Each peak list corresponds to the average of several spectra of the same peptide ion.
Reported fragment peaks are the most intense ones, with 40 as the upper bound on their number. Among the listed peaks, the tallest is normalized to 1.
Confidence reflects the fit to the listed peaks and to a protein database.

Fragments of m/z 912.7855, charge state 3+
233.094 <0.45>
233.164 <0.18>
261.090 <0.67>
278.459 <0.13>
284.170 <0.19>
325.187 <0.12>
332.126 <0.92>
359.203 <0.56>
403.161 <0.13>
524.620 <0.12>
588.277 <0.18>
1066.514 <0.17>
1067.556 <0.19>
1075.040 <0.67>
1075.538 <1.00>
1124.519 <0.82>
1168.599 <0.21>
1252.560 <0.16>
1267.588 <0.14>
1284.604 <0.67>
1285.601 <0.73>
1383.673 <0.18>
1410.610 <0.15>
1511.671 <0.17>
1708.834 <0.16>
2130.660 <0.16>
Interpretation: MEAAGKPTNKPN(deam)LVC(cam)GPVQIC(cam)WHK
Conf.: likely
Other possibilities: MEAAGKPTN(deam)KPNLVC(cam)GPVQIC(cam)WHK - long shot
These differ only in where the modification sits.
Fragment ions under the best match:
y2 284.17
y8 1067.56
y10 1284.60
y11 1383.67
y14 1708.83
y18(2+) 1075.04
b2 261.09
b3 332.13
b4 403.16
b6 588.28
y10-NH3 1267.59
y18-NH3(2+) 1066.51
a2 233.09
internal PVQ 325.19
y18(2+) isotope 1075.54
y10 isotope 1285.60

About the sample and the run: This sample is of Escherichia coli origin. The experiment used HCD for fragmentation.